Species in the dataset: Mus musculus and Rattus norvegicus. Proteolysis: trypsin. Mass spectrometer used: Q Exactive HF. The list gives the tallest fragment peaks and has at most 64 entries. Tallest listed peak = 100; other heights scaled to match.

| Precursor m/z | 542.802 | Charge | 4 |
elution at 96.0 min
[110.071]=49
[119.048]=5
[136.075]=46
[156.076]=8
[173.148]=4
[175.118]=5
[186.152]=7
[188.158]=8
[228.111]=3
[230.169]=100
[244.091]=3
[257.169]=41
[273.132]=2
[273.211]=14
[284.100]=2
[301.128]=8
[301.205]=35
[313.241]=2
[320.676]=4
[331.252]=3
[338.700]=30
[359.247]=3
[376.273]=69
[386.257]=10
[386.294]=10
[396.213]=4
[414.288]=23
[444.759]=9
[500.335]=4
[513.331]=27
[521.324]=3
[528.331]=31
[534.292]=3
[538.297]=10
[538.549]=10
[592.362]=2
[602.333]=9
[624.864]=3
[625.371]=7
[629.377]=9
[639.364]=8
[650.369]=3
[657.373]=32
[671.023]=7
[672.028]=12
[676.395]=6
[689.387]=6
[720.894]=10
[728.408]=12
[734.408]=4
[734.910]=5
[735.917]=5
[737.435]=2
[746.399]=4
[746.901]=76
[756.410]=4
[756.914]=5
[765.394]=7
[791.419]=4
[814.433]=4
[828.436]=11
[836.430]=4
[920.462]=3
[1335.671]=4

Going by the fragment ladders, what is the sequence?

The precursor m/z of 542.802 at charge 4+ translates to a neutral mass of 2167.179 Da.

y series, read from the C-terminus, starting from water plus a proton (19.018):
y1 376.273: +357.255 = K(+229.16)
y2 513.331: +137.058 = H
y3 676.395: +163.064 = Y
y4 791.419: +115.024 = D
y5 920.462: +129.043 = E
Difference between MH+ and the last y ion: 1247.72 = an unresolved gap

b series, reading in from the N-terminus, initial value a proton (1.007):
b1 301.205: +300.198 = A with the terminal +229.16
b2 414.288: +113.083 = L/I
b3 528.331: +114.043 = N
b4 657.373: +129.042 = E
b5 728.408: +71.035 = A

Across the two ladders, b 728.408 to the complement of y 920.462: 520.32 = maybe K(+229.16) + Y; order not shown

Together the steps give (+229.16)-ALNEA<gap 520.32>EDYHK(+229.16), with each open stretch written as its mass. Any L could be I.

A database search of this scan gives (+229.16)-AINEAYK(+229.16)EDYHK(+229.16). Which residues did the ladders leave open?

YK(+229.16) accounts for the 520.32 gap (calc. 520.321).
Peptide mass: 2167.188 Da (calculated).

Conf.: 99%
Interpreted peaks:
110.071,H immonium
136.075,Y immonium
230.169,whole tag
244.091,int(NE)
257.169,y2^2
273.132,int(YH-CO)
273.211,a1
301.128,int(YH)
301.205,b1
338.700,y3^2
359.247,y1-NH3
376.273,y1
386.294,a2
396.213,y4^2
414.288,b2
500.335,a3
513.331,y2
521.324,int(YK(+229.16))
528.331,b3
538.297,parent-H2O^4
538.549,parent-NH3^4
592.362,int(AYK(+229.16))
602.333,int(K(+229.16)ED)
624.864,b7^2
629.377,a4
639.364,y6^2
650.369,int(YK(+229.16)E)
657.373,b4
676.395,y3
689.387,b8^2
720.894,y7^2
728.408,b5
746.901,b9^2
756.410,y8^2
756.914,y8^2 13C
765.394,int(YK(+229.16)ED)
791.419,y4
828.436,b10^2
920.462,y5